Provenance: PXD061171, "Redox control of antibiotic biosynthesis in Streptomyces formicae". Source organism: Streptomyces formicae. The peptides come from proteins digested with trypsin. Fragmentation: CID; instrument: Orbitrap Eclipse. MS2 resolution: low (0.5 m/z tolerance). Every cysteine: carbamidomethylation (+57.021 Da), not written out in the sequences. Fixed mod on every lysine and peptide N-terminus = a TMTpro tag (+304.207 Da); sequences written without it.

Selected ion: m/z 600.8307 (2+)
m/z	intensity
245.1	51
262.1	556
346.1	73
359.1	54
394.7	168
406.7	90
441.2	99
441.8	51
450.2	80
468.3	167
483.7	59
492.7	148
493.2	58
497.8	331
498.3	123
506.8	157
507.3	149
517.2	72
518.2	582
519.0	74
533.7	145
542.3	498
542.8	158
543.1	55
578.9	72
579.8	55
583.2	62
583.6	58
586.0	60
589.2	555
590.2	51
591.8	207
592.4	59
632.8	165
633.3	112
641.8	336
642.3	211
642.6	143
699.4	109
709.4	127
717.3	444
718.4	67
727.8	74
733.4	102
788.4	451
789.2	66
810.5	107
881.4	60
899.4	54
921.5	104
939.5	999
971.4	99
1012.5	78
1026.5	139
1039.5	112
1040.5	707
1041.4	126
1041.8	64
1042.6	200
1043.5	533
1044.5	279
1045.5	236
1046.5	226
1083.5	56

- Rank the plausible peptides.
  YQLTESR (probable, 90%)

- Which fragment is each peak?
  939.5: b5, 262.1: y2, 591.8: prec-H2O^2, 468.3: b1, 1026.5: b6, 709.4: b3, 810.5: b4, 921.5: b5-H2O, 733.4: y6, 245.1: y2-NH3